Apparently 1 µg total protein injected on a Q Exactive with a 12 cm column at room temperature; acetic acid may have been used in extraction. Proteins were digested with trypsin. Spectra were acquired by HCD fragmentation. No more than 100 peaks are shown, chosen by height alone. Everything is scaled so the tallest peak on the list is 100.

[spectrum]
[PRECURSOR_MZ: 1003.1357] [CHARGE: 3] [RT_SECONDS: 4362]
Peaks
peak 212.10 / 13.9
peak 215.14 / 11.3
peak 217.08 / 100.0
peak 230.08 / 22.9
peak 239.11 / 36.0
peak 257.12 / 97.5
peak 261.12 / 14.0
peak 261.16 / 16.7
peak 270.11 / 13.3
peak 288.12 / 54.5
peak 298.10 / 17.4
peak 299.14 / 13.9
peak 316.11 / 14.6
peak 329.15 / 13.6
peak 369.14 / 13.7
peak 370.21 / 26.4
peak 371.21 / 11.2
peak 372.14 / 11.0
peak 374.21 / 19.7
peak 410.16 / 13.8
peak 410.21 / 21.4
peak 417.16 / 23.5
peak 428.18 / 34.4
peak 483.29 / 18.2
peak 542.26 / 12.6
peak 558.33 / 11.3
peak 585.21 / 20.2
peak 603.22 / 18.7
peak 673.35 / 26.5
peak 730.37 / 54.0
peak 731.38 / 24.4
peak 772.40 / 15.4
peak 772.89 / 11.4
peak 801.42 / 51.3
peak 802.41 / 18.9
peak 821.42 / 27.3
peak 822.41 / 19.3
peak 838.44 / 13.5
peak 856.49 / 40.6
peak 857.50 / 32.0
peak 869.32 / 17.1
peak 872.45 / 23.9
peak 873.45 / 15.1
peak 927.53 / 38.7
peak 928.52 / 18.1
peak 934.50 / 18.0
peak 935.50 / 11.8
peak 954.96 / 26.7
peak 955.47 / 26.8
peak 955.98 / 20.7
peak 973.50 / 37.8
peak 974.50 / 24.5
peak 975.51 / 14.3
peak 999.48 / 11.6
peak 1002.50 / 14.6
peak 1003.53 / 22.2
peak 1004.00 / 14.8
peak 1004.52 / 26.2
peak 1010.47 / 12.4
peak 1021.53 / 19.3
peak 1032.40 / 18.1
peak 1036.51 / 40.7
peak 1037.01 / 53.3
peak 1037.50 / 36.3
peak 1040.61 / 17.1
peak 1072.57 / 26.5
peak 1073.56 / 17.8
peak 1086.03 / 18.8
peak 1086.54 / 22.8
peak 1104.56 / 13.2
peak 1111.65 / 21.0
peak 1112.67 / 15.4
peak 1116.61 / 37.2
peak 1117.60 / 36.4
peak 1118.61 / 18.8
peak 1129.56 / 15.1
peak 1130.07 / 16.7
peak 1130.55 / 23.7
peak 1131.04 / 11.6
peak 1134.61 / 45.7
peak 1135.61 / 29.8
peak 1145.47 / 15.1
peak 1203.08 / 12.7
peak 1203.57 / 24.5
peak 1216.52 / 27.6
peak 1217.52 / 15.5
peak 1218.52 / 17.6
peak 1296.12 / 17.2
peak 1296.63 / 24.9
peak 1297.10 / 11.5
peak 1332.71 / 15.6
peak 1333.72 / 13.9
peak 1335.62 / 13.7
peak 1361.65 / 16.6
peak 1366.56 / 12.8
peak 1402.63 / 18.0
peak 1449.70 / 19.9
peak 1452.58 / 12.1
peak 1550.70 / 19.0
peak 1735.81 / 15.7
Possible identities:
  TDAEGEFSVYGEEDETHAIAPYLLITH | near certain
Chemical formula: C134H195N31O48
Monoisotopic mass: 3006.3771 Da
Intensity explained: 42%
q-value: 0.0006
Neutral mass: 3006.385 Da
Peptide ends: one end was not made by the enzyme
Assignments: 217.08 = b2 | 239.11 = y2-H2O | 257.12 = y2 | 270.11 = b3-H2O | 288.12 = b3 | 298.10 = DAE-H2O internal | 316.11 = DAE internal | 370.21 = y3 | 371.21 = y3 13C | 374.21 = PYL internal | 417.16 = b4 | 483.29 = y4 | 585.21 = b6-H2O | 603.22 = b6 | 856.49 = y7 | 857.50 = y7 13C | 927.53 = y8 | 928.52 = y8 13C | 954.96 = y17^2+ | 955.47 = y17^2+ 13C | 955.98 = y17^2+ 13C2 | 1036.51 = y18^2+ | 1037.01 = y18^2+ 13C | 1040.61 = y9 | 1086.03 = y19^2+ | 1086.54 = y19^2+ 13C | 1111.65 = y10 | 1129.56 = y20^2+ | 1130.07 = y20^2+ 13C | 1203.08 = y21^2+ | 1203.57 = y21^2+ 13C | 1296.12 = y23^2+ | 1296.63 = y23^2+ 13C